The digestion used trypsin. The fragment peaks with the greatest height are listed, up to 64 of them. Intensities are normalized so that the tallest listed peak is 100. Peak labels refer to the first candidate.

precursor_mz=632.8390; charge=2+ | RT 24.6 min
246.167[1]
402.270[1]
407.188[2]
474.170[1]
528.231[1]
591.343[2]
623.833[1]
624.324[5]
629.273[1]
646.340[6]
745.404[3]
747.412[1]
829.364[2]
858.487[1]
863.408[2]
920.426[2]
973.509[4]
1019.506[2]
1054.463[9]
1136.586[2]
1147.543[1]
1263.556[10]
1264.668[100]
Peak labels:
402.270 y4
407.188 b3
623.833 prec-H2O++
624.324 prec-NH3++
646.340 y6
745.404 y7
858.487 y8
863.408 b7
920.426 b8
973.509 y9
1019.506 b9
1136.586 y10
1264.668 prec
Sequence: KYDLVEDGVVK
Est. probability: 0.99
Calculated mass: 1263.6711 Da; Intensity explained: 82%; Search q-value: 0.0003